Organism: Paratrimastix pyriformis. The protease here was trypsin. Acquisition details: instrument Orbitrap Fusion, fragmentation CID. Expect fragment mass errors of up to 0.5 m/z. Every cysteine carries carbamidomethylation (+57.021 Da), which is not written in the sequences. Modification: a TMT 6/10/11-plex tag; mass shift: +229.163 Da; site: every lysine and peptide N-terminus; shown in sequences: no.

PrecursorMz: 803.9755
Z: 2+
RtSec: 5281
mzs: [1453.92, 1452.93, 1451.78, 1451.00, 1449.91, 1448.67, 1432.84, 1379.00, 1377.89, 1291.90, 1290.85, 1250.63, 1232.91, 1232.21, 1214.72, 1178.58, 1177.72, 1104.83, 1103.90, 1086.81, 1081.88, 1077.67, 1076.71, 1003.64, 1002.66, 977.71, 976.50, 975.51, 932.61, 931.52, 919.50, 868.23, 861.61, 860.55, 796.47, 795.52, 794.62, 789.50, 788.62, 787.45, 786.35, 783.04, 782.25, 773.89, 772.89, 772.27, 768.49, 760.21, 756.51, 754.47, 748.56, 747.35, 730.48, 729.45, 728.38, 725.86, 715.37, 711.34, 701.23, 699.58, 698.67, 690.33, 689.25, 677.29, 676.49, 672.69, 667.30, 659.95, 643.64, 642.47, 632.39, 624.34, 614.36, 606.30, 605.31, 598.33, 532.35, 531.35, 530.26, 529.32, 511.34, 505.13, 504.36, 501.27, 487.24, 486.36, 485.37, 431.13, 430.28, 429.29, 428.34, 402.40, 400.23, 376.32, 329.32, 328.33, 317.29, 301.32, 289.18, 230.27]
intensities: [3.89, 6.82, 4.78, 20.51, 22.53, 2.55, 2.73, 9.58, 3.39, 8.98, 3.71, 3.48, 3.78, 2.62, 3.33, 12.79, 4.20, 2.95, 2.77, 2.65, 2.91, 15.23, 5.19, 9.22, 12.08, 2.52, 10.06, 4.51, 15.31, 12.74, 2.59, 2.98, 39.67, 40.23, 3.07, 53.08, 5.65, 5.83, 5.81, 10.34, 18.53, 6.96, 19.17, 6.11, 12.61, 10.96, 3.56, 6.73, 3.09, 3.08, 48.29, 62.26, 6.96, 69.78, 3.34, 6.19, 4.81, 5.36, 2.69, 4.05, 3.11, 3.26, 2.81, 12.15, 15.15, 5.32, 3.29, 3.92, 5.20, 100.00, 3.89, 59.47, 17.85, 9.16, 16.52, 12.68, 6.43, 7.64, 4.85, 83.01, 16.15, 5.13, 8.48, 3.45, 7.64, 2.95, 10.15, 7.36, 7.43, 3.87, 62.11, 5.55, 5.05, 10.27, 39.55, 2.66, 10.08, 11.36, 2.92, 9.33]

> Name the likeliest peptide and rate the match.
SLTTDLAATQK, 99%

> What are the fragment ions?
289.18  a1
317.29  b1
376.32  y1
402.40  a2
430.28  b2
487.24  y2-NH3
504.36  y2
531.35  b3
605.31  y3
614.36  b4-H2O
632.39  b4
676.49  y4
747.35  y5 or b5
860.55  y6
931.52  b7
975.51  y7
1002.66  b8
1003.64  b8 isotope
1076.71  y8
1177.72  y9
1214.72  b10-NH3
1290.85  y10

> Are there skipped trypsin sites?
None present.